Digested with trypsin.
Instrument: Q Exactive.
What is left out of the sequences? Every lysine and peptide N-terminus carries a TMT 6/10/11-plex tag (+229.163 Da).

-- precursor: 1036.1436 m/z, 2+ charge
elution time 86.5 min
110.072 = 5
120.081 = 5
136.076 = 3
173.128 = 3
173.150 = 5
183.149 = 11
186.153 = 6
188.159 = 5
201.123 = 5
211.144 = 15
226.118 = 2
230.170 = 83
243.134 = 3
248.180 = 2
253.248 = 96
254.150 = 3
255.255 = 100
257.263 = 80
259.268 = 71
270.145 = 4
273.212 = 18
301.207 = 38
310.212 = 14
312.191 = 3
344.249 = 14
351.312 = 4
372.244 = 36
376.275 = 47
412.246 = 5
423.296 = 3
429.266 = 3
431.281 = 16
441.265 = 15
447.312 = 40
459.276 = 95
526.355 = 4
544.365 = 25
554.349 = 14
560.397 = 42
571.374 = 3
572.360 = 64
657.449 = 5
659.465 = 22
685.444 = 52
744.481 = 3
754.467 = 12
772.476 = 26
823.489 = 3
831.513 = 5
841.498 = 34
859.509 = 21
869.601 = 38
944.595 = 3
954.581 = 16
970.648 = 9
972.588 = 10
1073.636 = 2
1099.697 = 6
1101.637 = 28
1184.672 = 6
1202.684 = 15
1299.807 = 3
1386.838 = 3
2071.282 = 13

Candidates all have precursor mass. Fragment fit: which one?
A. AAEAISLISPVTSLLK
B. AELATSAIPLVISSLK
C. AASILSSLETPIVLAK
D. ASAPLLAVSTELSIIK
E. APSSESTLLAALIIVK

C, namely AASILSSLETPIVLAK. Matching b and y ions: 3 for A, 2 for B, 19 for C, 3 for D and 2 for E.

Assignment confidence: very strong, 99%
Fragment assignments: 173.13 -> internal SI-CO | 183.15 -> internal PI-CO | 201.12 -> internal SI | 211.14 -> internal PI | 230.17 -> intact tag | 243.13 -> internal LE | 273.21 -> a1 | 301.21 -> b1 | 310.21 -> internal PIV | 312.19 -> internal TPI | 344.25 -> a2 | 372.24 -> b2 | 376.28 -> y1 | 423.30 -> internal PIVL | 431.28 -> a3 | 441.27 -> b3-H2O | 447.31 -> y2 | 459.28 -> b3 | 544.37 -> a4 | 554.35 -> b4-H2O | 560.40 -> y3 | 572.36 -> b4 | 657.45 -> a5 | 659.47 -> y4 | 685.44 -> b5 | 744.48 -> a6 | 754.47 -> b6-H2O | 772.48 -> b6 | 831.51 -> a7 | 841.50 -> b7-H2O | 859.51 -> b7 | 869.60 -> y6 | 944.60 -> a8 | 954.58 -> b8-H2O | 970.65 -> y7 | 972.59 -> b8 | 1073.64 -> a9 | 1099.70 -> y8 | 1101.64 -> b9 | 1184.67 -> b10-H2O | 1202.68 -> b10 | 1299.81 -> y10 | 1386.84 -> y11 | 2071.28 -> precursor